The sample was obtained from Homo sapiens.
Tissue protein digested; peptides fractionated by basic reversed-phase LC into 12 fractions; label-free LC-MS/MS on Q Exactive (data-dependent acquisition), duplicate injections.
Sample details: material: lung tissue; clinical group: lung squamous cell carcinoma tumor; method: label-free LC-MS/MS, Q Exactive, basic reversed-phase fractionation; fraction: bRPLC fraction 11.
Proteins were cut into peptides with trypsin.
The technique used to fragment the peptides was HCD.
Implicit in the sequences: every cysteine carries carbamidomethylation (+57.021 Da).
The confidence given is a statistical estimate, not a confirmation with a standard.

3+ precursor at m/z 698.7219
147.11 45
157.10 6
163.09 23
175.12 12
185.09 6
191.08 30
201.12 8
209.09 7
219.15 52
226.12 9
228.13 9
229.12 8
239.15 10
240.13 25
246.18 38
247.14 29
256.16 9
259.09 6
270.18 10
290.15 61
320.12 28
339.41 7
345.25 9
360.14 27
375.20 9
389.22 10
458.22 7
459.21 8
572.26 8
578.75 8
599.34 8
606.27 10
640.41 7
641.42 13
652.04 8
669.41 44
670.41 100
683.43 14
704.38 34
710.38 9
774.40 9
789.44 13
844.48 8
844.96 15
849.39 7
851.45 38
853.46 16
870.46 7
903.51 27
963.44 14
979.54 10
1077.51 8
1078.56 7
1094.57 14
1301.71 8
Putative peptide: (carb)-VFVQKEILDKFTEEVVK
Probability correct: 99%
Also possible: n/a
PTMs: carbamylation on the N-terminus; Mass error: +1.4 ppm; Matched intensity: 37%; Bond coverage: 11 of 16; Order taken from the database: V1-F2, K5-E6, T12-E14
Matched peaks:
147.11 45 y1
157.10 6 unknown
163.09 23 unknown
175.12 12 unknown
185.09 6 unknown
191.08 30 unknown
201.12 8 unknown
209.09 7 unknown
219.15 52 unknown
226.12 9 unknown
228.13 9 unknown
229.12 8 unknown
239.15 10 unknown
240.13 25 unknown
246.18 38 y2
247.14 29 unknown
256.16 9 unknown
259.09 6 unknown
270.18 10 unknown
290.15 61 b2
320.12 28 unknown
339.41 7 unknown
345.25 9 y3
360.14 27 internal TEE
375.20 9 internal FVQ
389.22 10 b3
458.22 7 unknown
459.21 8 unknown
572.26 8 unknown
578.75 8 unknown
599.34 8 unknown
606.27 10 unknown
640.41 7 unknown
641.42 13 unknown
652.04 8 unknown
669.41 44 unknown
670.41 100 unknown
683.43 14 unknown
704.38 34 y6
710.38 9 unknown
774.40 9 b6
789.44 13 y13²⁺
844.48 8 y14-H2O²⁺
844.96 15 y14-NH3²⁺
849.39 7 unknown
851.45 38 y7
853.46 16 y14²⁺
870.46 7 b7-NH3
903.51 27 unknown
963.44 14 unknown
979.54 10 y8
1077.51 8 unknown
1078.56 7 unknown
1094.57 14 y9
1301.71 8 unknown